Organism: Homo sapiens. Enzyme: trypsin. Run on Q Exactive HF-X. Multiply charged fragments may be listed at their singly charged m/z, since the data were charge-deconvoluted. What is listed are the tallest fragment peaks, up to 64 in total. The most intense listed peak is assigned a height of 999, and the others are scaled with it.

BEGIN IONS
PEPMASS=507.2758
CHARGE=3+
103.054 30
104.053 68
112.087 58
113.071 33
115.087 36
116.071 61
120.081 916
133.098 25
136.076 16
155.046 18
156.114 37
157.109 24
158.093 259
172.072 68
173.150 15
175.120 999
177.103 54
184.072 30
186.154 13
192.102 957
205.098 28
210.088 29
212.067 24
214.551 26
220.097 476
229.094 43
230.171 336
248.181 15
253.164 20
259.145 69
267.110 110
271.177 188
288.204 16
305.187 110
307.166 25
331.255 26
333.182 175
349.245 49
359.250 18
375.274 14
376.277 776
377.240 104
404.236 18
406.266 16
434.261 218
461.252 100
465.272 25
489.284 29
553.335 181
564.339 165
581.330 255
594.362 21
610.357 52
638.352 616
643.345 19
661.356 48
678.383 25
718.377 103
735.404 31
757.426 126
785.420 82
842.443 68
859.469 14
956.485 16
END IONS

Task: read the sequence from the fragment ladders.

From precursor m/z 507.2758 and charge 3+, the neutral mass comes to 1518.806 Da.

The y series is read from the C-terminus and starts from water plus a proton (19.018):
y1 376.277: +357.259 = K(+229.16)
y3 564.339: +188.062 = possibly G + M, or S + T
y4 678.383: +114.044 = N
y5 735.404: +57.021 = G
Step from the final y ion to the whole peptide (MH+): 784.41 = a stretch that the mass alone does not identify

b ladder, read from the N-terminal end, beginning with a proton (1.007):
b1 377.240: +376.233 = F with the terminal +229.16
b2 434.261: +57.021 = G
b3 581.330: +147.069 = F
b4 638.352: +57.022 = G
b5 785.420: +147.068 = F
b6 842.443: +57.023 = G
b7 956.485: +114.042 = N
Gap from the last b ion to MH+ - H2O: 545.32 = a stretch that the mass alone does not identify

That gives [+229.1629]-FGFGFGN[188.062]K[+229.1629]; these steps do not settle the rest.

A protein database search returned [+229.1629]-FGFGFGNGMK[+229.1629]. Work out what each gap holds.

Gap 188.062 -> GM (188.062)
Total: 1518.806 Da calculated, 1518.806 Da from the precursor.

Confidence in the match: almost certain
Annotation: 104.05 immonium M; 120.08 immonium F; 172.07 internal GN; 177.10 internal GF-CO; 205.10 internal GF; 229.09 internal GNG; 230.17 cleaved tag; 349.25 a1; 359.25 y1-NH3; 376.28 y1; 377.24 b1; 406.27 a2; 434.26 b2; 553.34 a3; 564.34 y3; 581.33 b3; 610.36 a4; 638.35 b4; 661.36 y4-NH3; 678.38 y4; 718.38 y5-NH3; 735.40 y5; 757.43 a5; 785.42 b5; 842.44 b6; 956.49 b7